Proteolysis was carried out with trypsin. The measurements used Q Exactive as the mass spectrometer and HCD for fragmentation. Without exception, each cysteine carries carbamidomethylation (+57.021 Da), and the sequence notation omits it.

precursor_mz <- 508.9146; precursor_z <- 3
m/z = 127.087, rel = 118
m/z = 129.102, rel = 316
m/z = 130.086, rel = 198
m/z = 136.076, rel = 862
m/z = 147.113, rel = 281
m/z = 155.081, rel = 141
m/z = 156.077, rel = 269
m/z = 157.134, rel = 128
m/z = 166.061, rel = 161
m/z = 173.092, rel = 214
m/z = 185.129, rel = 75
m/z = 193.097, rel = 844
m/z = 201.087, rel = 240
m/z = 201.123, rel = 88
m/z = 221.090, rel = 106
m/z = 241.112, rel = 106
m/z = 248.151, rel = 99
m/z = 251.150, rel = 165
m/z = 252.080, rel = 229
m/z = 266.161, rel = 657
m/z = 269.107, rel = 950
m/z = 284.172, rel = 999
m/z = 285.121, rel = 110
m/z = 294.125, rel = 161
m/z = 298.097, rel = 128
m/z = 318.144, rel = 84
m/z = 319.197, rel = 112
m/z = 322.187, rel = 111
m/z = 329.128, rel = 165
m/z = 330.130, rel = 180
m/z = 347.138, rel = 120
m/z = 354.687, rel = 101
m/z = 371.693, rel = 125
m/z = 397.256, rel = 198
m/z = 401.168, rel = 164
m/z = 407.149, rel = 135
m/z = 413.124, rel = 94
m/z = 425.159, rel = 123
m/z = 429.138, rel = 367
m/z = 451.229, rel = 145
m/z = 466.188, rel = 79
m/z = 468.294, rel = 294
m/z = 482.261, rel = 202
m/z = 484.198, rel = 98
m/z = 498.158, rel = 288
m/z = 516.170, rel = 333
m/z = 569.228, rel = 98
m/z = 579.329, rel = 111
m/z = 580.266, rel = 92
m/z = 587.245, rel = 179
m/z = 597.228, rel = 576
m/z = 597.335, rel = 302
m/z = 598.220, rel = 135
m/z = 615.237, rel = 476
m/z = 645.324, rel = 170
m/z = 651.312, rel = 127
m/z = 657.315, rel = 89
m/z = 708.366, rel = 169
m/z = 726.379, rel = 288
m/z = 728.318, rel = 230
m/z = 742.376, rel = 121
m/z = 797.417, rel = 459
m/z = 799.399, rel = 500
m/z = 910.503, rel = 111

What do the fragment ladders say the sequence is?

From precursor m/z 508.9146 and charge 3+, the neutral mass comes to 1523.722 Da.

y series, read from the C-terminus, beginning at water plus a proton (19.018):
y1 147.113: +128.095 = K
y2 284.172: +137.059 = H
y3 397.256: +113.084 = L/I
y4 468.294: +71.038 = A
y5 597.335: +129.041 = E
y6 726.379: +129.044 = E
y7 797.417: +71.038 = A
y8 910.503: +113.086 = L/I
Difference between MH+ and the last y ion: 614.23 = unidentified residues

From the N-terminus, the b series, with one proton (1.007) as its origin:
b2 269.107: +268.100 = possibly H + M
b3 429.138: +160.031 = C(+57.02)
b4 516.170: +87.032 = S
b5 615.237: +99.067 = V
b6 728.318: +113.081 = L/I

So far the sequence reads (268.100 Da)CSVLAEEALHK, with masses in place of the unread parts. Each L may be isoleucine.

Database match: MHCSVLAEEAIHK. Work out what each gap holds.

MH weighs 268.099, for the gap of 268.100.
Calculated mass 1523.722 Da; observed 1523.722 Da.

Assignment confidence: 0.99
Fragment ions: {"147.113": "y1+", "284.172": "y2+", "397.256": "y3+", "468.294": "y4+", "597.335": "y5+", "726.379": "y6+", "797.417": "y7+", "910.503": "y8+", "269.107": "b2+", "429.138": "b3+", "516.170": "b4+", "615.237": "b5+", "728.318": "b6+", "129.102": "y1-H2O+", "130.086": "y1-NH3+", "266.161": "y2-H2O+", "579.329": "y5-H2O+", "708.366": "y6-H2O+", "354.687": "y6-H2O++", "498.158": "b4-H2O+", "597.228": "b5-H2O+", "241.112": "a2+", "587.245": "a5+", "157.134": "internal-LA-CO", "173.092": "internal-AE-CO", "185.129": "internal-LA", "201.087": "internal-AE", "251.150": "internal-IH", "298.097": "internal-HC", "322.187": "internal-AIH", "329.128": "internal-CSV-H2O", "330.130": "internal-AEE", "347.138": "internal-CSV", "401.168": "internal-AEEA", "451.229": "internal-EAIH", "484.198": "internal-HCSV"}